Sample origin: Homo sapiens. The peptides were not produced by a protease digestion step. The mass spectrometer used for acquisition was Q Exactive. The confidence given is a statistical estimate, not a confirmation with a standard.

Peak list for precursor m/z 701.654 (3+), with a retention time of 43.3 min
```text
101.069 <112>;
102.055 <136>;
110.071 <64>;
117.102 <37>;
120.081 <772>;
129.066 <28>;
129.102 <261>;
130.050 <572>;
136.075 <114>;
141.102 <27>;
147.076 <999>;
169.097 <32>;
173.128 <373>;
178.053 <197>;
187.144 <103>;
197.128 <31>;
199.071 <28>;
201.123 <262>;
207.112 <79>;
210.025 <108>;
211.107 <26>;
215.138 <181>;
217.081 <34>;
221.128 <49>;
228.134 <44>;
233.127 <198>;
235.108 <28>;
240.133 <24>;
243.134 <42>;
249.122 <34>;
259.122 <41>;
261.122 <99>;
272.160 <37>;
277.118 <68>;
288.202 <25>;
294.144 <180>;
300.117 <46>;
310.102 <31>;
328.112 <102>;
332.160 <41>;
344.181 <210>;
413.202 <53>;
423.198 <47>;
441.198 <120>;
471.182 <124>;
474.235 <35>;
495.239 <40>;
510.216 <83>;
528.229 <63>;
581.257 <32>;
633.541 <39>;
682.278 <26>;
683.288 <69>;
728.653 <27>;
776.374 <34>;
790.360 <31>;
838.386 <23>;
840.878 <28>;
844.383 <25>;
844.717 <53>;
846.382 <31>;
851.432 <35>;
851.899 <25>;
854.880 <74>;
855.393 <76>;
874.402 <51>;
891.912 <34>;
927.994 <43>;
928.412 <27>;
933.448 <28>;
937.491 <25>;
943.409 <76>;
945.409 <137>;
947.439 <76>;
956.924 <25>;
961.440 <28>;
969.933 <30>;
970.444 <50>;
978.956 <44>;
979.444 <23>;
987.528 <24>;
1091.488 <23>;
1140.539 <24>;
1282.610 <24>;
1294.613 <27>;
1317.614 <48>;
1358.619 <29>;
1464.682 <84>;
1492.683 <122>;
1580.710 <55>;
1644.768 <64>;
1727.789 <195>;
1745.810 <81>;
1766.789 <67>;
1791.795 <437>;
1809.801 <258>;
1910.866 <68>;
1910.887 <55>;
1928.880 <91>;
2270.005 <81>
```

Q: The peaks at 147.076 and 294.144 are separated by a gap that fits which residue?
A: The interval measures 147.068 and matches phenylalanine (F), residue mass 147.068.

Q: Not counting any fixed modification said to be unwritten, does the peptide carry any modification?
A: Yes, the peptide is modified: cyclisation to pyroglutamate on the N-terminus and oxidation on M8.

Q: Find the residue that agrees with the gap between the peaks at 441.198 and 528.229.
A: gap=87.031; residue=serine (S); residue mass=87.032

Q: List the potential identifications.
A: (-17.03)-QSELSAKM(+15.99)REWFSETFQ
Posterior probability: 99%
Also possible: none in contention

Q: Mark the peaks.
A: 147.076 y1, 120.081 Imm-F, 130.050 y1-NH3, 1791.795 b15-H2O, 173.128 LS-CO internal, 201.123 LS internal, 1809.801 b15, 215.138 EL-CO internal, 294.144 y2, 102.055 Imm-E, 1492.683 b12, 441.198 b4, 101.069 Imm-Q, 328.112 b3, 1464.682 a12, 510.216 b5-H2O, 1745.810 b15-CH4SO, 207.112 FS-CO internal, 854.880 b14 2+, 277.118 y2-NH3, 1644.768 b14-CH4SO, 528.229 b5, 413.202 a4, 874.402 b8, 221.128 TF-CO internal, 300.117 a3, 243.134 EL internal, 272.160 LSA internal, 249.122 TF internal, 217.081 SE internal, 581.257 b6-H2O, 310.102 b3-H2O, 790.360 b13 2+, 969.933 b16-H2O 2+, 199.071 b2, 235.108 FS internal, 129.066 y1-H2O